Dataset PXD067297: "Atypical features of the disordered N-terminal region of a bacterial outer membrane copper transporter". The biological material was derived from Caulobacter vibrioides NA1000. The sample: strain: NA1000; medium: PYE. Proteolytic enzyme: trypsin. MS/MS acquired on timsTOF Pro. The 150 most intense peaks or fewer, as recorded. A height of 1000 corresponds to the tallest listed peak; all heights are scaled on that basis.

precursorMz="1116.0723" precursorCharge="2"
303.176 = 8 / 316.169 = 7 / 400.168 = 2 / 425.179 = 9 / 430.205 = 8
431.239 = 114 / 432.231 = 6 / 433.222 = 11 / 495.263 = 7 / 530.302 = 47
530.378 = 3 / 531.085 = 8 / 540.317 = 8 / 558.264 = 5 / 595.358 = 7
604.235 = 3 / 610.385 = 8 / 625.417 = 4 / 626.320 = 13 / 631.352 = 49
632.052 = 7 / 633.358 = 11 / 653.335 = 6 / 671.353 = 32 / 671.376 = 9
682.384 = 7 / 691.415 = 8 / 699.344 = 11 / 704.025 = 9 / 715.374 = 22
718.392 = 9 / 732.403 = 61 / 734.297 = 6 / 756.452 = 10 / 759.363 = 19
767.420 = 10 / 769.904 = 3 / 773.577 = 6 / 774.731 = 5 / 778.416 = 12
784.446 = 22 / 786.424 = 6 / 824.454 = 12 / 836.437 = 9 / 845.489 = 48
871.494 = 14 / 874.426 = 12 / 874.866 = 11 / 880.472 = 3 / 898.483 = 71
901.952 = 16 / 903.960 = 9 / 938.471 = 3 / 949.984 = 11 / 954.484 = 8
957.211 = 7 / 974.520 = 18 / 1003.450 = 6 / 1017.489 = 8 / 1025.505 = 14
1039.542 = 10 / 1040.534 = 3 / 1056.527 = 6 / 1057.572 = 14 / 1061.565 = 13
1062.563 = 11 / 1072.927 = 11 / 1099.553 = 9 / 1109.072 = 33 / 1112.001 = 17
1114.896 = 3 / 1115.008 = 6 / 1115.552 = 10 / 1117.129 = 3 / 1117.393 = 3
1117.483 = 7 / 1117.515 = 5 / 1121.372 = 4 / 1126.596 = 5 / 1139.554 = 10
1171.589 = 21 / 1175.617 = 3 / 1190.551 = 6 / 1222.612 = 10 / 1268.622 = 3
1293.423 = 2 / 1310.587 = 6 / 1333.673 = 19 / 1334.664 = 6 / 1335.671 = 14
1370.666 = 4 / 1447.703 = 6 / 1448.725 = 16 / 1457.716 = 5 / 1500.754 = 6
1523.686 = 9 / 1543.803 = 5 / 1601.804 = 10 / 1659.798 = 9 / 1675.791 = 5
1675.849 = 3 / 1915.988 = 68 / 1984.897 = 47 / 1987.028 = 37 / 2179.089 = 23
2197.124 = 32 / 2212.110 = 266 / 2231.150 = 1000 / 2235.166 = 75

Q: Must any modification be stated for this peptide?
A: No.

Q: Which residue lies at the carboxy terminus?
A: That is arginine (R).

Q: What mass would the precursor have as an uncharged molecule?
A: Result 2230.130 Da; calc: (m/z − 1.00728) × 2.

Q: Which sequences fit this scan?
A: MIALQNLNGTNSELTTVQQR [99%]

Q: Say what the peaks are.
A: 303.176 = y2 | 431.239 = y3 | 530.302 = y4 | 631.352 = y5 | 732.403 = y6 | 845.489 = y7 | 974.520 = y8 | 1061.565 = y9 | 1175.617 = y10 | 1333.673 = y12 | 1447.703 = y13 | 901.952 = y16++ | 1915.988 = y17 | 1987.028 = y18 | 316.169 = b3 | 671.353 = b6 | 784.446 = b7 | 898.483 = b8 | 715.374 = y6-NH3 | 1543.803 = y14-NH3 | 949.984 = y17-NH3++ | 653.335 = b6-H2O | 767.420 = b7-NH3 | 880.472 = b8-H2O | 938.471 = b9-NH3 | 1039.542 = b10-NH3 | 2231.150 = parent | 1062.563 = y9 iso1

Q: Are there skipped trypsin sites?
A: The peptide contains none.